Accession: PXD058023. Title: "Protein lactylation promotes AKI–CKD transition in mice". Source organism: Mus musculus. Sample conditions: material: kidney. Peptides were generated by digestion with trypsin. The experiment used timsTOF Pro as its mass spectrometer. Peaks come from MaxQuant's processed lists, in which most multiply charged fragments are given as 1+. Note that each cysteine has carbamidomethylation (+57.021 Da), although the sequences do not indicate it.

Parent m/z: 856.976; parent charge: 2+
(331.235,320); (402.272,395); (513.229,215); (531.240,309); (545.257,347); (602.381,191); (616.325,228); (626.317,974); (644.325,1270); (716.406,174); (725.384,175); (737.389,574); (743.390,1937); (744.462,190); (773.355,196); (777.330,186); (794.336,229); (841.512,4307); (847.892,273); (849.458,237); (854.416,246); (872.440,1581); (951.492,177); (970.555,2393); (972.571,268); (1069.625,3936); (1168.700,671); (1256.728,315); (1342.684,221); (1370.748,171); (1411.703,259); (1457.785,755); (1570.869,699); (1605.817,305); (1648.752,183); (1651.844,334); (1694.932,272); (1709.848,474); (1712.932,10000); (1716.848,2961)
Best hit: AAISDSVVEPAAK[+72.0211]AALK (confidence 0.90)
Mods: lactylation on K13 | Elemental formula: C75H129N19O26 | Protein's organism: Mus musculus | Neutral mass: 1711.937 Da | Residues the ladder does not order: D5-S6, A15-K17
Matched peaks:
331.235  y(3) +ALK
402.272  y(4) +A
602.381  y(5) +K[+72.0211]
744.462  y(7) +AA
841.512  y(8) +P
970.555  y(9) +E
1069.625  y(10) +V
1168.700  y(11) +V
1370.748  y(13) +DS
1457.785  y(14) +S
1570.869  y(15) +I
545.257  b(6)
644.325  b(7) +V
743.390  b(8) +V
872.440  b(9) +E
626.317  b(7)-H2O
725.384  b(8)-H2O
854.416  b(9)-H2O
1712.932  precursor